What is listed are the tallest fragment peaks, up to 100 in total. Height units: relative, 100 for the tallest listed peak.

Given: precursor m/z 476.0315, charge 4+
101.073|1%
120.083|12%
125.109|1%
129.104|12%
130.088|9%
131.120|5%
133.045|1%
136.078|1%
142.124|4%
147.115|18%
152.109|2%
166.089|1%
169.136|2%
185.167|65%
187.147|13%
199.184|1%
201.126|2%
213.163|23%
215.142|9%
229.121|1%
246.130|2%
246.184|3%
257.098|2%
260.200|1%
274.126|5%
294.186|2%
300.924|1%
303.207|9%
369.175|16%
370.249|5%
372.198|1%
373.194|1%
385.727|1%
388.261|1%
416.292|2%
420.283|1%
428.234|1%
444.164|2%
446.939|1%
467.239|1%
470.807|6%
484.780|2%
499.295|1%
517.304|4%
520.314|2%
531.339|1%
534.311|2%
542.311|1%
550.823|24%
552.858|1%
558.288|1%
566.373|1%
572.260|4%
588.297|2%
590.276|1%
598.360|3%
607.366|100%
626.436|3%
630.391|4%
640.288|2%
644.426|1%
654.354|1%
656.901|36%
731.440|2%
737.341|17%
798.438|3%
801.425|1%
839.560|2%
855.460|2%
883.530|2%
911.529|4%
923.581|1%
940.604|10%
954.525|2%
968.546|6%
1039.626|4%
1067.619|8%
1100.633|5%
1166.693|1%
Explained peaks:
| m/z | ion |
|---|---|
| 147.115 | y1 +K |
| 260.200 | y2 +L |
| 388.261 | y3 +Q |
| 517.304 | y4 +E |
| 630.391 | y5 +L |
| 731.440 | y6 +T |
| 370.249 | b4 |
| 566.373 | b6 +PV |
| 129.104 | y1-H2O |
| 130.088 | y1-NH3 |
| 499.295 | y4-H2O |
| 101.073 | Imm-Q |
| 120.083 | Imm-F |
Shortlist:
#1 KAGIPVKEEAFTLEQLK (probable, 90%)
Formula: C87H145N21O26
Monoisotopic mass: 1900.0670 Da
Matched intensity: 14%
Bond coverage: 8 of 16
Species: Carnobacterium divergens
Neutral mass: 1900.097 Da
Order not shown by the fragments: K1-I4, P5-V6, K7-F11
Likely also present: IVLC[Carbamidomethyl]TGRPLIGVK [z=3] - b2 213.163, y2 246.184, y3 303.207, y4 416.292, y6 626.436, y8 839.560, y9 940.604, y10 1100.633

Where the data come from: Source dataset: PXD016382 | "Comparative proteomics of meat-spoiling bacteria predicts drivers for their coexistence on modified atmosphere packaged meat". Recorded for this sample: material: bacterial cells; medium: meat simulation medium; time: exponential growth phase. Proteins were digested with trypsin. Spectra were acquired by HCD fragmentation; the instrument was Q Exactive HF-X.